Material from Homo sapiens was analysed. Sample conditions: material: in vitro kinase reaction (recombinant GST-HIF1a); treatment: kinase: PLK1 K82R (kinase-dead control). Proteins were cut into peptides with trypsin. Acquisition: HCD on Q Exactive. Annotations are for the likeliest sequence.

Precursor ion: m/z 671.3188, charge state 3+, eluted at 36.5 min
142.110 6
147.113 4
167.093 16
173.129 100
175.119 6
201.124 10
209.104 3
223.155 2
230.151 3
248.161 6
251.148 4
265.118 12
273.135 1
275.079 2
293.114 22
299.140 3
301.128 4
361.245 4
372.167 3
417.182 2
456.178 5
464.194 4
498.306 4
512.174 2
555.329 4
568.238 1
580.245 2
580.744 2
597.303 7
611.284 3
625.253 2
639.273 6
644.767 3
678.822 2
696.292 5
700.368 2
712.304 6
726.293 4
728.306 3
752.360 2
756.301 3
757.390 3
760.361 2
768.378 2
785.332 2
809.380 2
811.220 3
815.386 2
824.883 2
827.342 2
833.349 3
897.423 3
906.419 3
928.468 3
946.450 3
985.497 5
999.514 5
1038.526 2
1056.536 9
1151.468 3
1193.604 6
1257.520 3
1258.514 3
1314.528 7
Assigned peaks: 147.113 -> y1 +K | 248.161 -> y2 +T | 361.245 -> y3 +L | 498.306 -> y4 +H | 700.368 -> y6 +SD | 815.386 -> y7 +D | 928.468 -> y8 +L | 999.514 -> y9 +A | 1193.604 -> y10 +H[+57.0215] | 597.303 -> y10^2 | 678.822 -> y11^2 +Y | 760.361 -> y12^2 +Y | 824.883 -> y13^2 +E | 906.419 -> y14^2 +Y | 201.124 -> b2 +SI | 230.151 -> y2-18 | 897.423 -> y14-18^2 | 173.129 -> a2 | 265.118 -> internal-YE-28 | 293.114 -> internal-YE | 456.178 -> internal-YEY
Match: SIYEYYH[+57.0215]ALDSDHLTK - 0.30 or SIYEYYHALDSDH[+57.0215]LTK - 0.15 or SIYEYYHALD[+57.0215]SDHLTK - 0.10 or SIYEYYHALDSD[+57.0215]HLTK - 0.10
Same sequence; the site is what is uncertain.